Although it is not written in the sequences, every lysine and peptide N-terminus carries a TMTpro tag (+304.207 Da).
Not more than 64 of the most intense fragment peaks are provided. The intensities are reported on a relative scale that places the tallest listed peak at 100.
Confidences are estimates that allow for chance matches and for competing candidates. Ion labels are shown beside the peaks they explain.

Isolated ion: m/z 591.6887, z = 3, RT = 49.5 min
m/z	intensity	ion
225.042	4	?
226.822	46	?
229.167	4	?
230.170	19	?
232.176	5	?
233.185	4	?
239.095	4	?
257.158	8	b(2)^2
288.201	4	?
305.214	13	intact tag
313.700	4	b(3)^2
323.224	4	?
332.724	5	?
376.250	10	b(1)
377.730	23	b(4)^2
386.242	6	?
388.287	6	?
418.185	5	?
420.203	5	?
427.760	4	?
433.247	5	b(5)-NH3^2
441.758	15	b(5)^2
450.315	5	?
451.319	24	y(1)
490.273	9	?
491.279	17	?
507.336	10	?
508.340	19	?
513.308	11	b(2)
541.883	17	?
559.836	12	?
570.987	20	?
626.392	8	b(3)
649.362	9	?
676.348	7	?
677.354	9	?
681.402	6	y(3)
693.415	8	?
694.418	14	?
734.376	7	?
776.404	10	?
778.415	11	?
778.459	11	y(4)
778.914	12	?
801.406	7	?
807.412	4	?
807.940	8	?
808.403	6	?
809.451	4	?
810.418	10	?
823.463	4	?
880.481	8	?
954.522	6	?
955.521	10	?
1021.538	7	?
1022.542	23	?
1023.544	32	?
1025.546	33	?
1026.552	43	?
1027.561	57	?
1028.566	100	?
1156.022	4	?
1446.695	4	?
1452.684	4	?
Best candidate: AHLQQLPETK
Confidence: 90%
Alternative assignments: none found
Formula: C67[13C]14H135N17[15N]4O22
Cleavages seen: 8 of 9
Source protein: Uncharacterized protein (Bd2852, Q6MJC8)
Measured neutral mass: 1772.044 Da
Residues whose order the peaks leave open: E8-T9

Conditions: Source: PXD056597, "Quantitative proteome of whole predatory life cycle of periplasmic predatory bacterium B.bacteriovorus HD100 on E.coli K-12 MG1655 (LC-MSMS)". The analysed material came from Bdellovibrio bacteriovorus HD100. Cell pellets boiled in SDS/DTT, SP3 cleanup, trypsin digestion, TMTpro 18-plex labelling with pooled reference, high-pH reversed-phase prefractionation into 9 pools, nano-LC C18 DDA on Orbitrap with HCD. Recorded for this sample: strain: HD100 and K-12 MG1655; material: cell pellet; genotype: wild type; medium: Ca/HEPES buffer. The peptides come from proteins digested with trypsin. Analysis was carried out on Orbitrap Fusion Lumos.